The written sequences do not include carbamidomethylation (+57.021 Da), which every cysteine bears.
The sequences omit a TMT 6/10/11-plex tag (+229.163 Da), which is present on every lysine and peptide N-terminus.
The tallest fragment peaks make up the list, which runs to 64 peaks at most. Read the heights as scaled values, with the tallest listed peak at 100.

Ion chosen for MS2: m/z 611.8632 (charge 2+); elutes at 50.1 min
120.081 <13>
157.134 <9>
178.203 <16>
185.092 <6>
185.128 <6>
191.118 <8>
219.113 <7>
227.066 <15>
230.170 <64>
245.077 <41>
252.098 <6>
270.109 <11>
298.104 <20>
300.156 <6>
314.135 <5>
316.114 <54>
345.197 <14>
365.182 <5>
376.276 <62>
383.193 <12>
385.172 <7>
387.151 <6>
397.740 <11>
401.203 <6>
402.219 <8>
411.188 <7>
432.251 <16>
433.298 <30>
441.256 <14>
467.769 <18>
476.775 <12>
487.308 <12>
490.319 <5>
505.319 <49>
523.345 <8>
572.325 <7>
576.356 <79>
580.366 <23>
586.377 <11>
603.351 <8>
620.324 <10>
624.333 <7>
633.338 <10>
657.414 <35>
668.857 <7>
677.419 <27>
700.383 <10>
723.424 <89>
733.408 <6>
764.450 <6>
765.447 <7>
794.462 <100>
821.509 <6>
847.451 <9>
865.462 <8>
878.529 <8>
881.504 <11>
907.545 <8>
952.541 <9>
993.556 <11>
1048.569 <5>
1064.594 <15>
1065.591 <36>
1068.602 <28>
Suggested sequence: GDAFLNK (confidence 80%); DGAFLNK (confidence 5%)
The peaks leave doubt about the order of one residue pair.
Precursor neutral mass: 1221.712 Da
What each peak is for the first candidate: 120.08 imm(F), 230.17 whole tag, 376.28 y1, 402.22 b2, 490.32 y2, 586.38 y3-17, 603.35 precursor-17(2+), 620.32 b4, 733.41 b5, 821.51 y5, 847.45 b6

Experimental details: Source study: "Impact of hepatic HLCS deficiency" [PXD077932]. Species: Mus musculus. Recorded for this sample: run type: fraction series; material: liver; genotype: Hlcs floxed; time: 24 h fasted; tmt mix: eGFP-injected control and iCre-injected Hlcs liver knockout; fraction: 7. Enzyme used for proteolysis: trypsin. Spectra were recorded on Orbitrap Fusion Lumos using HCD fragmentation.